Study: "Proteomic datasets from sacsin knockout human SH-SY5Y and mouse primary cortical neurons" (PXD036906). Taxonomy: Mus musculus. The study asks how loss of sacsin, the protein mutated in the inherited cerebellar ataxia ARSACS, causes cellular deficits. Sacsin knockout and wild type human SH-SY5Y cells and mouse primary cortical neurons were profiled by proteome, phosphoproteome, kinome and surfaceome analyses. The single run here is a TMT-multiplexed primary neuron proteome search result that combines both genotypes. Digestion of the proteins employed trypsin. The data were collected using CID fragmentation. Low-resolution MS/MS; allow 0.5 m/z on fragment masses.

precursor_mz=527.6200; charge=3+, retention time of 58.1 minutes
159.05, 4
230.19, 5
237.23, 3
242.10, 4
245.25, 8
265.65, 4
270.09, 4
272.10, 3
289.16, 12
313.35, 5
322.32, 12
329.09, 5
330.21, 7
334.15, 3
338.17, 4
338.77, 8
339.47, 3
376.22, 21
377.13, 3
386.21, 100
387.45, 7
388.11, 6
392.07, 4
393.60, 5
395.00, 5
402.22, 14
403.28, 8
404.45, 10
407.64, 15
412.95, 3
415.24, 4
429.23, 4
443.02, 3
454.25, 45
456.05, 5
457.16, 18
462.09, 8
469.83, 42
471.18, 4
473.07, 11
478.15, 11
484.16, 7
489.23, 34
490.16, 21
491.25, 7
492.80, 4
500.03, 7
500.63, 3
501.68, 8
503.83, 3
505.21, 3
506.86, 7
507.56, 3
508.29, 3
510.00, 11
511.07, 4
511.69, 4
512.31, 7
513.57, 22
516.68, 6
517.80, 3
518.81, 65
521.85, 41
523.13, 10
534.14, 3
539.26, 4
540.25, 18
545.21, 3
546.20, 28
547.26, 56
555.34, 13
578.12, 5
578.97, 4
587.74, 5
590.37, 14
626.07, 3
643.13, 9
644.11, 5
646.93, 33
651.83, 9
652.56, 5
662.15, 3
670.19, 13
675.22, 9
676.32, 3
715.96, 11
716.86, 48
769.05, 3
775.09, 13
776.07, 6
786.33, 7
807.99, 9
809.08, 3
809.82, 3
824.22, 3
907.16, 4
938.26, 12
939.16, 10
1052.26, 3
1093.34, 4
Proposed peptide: [+229.1629]-TSEDLYLQLNR [0.99]
PTMs: a TMT 6/10/11-plex tag on the N-terminus
Monoisotopic mass: 1579.8409 Da
Share of listed intensity explained: 21%
From protein: Motile sperm domain-containing protein 2 (Mospd2, Q9CWP6)
Residues: 466-476
Taxon: Mus musculus
Order taken from the database: T1-E3, D4-Y6, L7-Q8, N10-R11
Peak assignments:
mz,ion
547.26,b3
469.83,b6²⁺
521.85,p-H2O³⁺
646.93,b9²⁺
402.22,y3
590.37,b8²⁺
289.16,y2
322.32,y5²⁺
512.31,y4-H2O
272.10,y2-NH3